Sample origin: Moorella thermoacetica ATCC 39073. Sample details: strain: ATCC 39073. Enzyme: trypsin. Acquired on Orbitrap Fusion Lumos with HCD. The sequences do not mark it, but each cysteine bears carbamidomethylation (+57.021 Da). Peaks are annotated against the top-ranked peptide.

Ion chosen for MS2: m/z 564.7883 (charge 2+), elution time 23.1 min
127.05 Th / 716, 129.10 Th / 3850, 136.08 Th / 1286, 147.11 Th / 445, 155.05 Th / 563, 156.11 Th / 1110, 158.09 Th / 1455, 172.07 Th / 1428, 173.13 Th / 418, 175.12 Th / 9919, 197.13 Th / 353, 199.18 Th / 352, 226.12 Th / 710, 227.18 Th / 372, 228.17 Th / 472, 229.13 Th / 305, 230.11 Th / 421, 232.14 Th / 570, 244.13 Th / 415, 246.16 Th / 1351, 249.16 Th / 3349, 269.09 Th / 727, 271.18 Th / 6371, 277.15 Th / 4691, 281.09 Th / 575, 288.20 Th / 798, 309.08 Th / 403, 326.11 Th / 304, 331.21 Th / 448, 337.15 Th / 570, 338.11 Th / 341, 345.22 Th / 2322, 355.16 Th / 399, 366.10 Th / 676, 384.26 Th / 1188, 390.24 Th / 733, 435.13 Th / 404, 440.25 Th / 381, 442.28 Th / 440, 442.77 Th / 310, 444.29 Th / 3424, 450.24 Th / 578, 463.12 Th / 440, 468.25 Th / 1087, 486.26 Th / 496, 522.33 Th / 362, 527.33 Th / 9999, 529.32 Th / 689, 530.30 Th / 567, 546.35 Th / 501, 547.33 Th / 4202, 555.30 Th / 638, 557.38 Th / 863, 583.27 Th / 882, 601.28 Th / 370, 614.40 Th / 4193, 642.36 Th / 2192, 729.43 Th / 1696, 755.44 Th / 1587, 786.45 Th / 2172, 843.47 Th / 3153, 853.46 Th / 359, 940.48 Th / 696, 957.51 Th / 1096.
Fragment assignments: 175.12 (y1+ +R), 246.16 (y2+ +A), 345.22 (y3+ +V), 444.29 (y4+ +V), 557.38 (y5+ +L), 614.40 (y6+ +G), 729.43 (y7+ +D), 786.45 (y8+ +G), 843.47 (y9+ +G), 957.51 (y10+ +N), 172.07 (b2+ +GN), 158.09 (y1-NH3+), 229.13 (y2-NH3+), 940.48 (y10-NH3+), 155.05 (b2-NH3+), 269.09 (b3-NH3+), 326.11 (b4-NH3+)
Possible sequences:
* GNNGGDGLVVAR, probability 90%
Mods: none
Formula: C45H77N17O17
Monoisotopic mass: 1127.5683 Da
Error: -5.6 ppm
Share of listed intensity explained: 38%
Bond coverage: 10 of 11
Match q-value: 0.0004
Order not fixed by the main ion series: G1-N2
Another precursor seems to contribute: EDKLDPVVGR, charge 2, m/z 564.31; its peaks: 232.14 (y2+), 331.21 (y3+), 486.26 (b4+), 527.33 (y5+), 601.28 (b5+), 642.36 (y6+), 755.44 (y7+)